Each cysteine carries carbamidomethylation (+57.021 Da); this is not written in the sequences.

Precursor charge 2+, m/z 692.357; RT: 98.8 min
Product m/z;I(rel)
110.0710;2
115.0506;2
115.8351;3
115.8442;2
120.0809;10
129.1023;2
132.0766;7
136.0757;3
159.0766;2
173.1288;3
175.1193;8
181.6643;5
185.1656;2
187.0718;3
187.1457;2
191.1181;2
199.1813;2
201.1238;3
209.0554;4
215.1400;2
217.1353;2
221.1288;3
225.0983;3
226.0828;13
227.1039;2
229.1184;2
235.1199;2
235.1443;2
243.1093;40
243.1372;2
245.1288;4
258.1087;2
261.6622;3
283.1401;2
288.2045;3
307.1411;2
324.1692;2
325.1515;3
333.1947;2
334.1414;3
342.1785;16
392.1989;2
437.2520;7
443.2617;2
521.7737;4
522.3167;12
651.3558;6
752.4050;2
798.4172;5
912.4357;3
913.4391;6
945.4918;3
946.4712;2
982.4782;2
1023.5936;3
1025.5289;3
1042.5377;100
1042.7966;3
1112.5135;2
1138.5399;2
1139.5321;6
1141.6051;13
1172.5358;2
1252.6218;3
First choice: NQVPFFVDYVR
P(correct): 0.99
Modifications: none; Molecular formula: C66H94N16O17; Calculated monoisotopic mass: 1382.6983 Da; Backbone bonds with an ion: 6 of 10; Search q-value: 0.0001; Taxon: Mycobacterium tuberculosis; Measured neutral mass: 1382.699 Da; Residues whose order the peaks leave open: N1-Q2, F6-D8, Y9-V10
What each peak is: 175.1193 = y1; 437.2520 = y3; 798.4172 = y6; 945.4918 = y7; 1042.5377 = y8; 521.7737 = y8++; 1141.6051 = y9; 243.1093 = b2; 342.1785 = b3; 225.0983 = b2-H2O; 226.0828 = b2-NH3; 324.1692 = b3-H2O; 325.1515 = b3-NH3; 217.1353 = int. PF-CO; 245.1288 = int. PF; 392.1989 = int. PFF; 120.0809 = immonium F; 136.0757 = immonium Y

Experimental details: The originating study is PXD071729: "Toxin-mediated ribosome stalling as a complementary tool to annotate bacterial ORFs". Sample from Mycobacterium tuberculosis H37Rv. Proteins were proteolysed with trypsin. Analysis was carried out on Orbitrap Eclipse.